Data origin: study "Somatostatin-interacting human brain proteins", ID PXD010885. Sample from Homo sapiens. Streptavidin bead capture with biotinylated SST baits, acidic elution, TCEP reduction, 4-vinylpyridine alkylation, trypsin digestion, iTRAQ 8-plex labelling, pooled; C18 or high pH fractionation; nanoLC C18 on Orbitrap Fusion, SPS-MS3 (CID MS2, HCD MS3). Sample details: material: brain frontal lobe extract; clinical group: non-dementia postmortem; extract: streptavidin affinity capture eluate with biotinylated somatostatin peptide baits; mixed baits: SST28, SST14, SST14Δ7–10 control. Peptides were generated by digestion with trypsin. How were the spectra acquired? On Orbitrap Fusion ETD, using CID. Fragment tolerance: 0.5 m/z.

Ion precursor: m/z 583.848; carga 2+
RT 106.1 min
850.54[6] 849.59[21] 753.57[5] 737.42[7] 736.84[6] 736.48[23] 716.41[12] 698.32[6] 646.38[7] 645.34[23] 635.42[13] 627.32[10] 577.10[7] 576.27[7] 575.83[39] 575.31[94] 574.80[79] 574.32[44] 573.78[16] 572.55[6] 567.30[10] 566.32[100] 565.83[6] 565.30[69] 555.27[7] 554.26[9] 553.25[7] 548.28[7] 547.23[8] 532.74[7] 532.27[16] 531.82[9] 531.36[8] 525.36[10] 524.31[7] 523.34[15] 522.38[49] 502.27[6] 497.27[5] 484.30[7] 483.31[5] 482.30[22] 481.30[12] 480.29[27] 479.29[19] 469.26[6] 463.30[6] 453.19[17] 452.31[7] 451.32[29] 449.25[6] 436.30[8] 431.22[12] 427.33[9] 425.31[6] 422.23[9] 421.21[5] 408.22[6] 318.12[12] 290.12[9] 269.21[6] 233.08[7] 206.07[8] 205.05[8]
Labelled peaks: y_1 451.32 | y_2 522.38 | y_3 635.42 | y_4 736.48 | y_5 849.59 | y_5++ 425.31 | b_2 318.12 | b_3 431.22 | b_4 532.27 | b_5 645.34 | b_6 716.41 | b_5-H2O 627.32 | b_6-H2O 698.32 | a_2 290.12 | parent-H2O++ 575.31 | y_1 isotope 452.31 | y_2 isotope 523.34 | b_5 isotope 646.38 | y_5 isotope 850.54
Leading candidate: WMLTLAK(itraq8)
How sure: 95%
Explained intensity: 35%
Species: Homo sapiens
Residues whose order the peaks leave open: W1-M2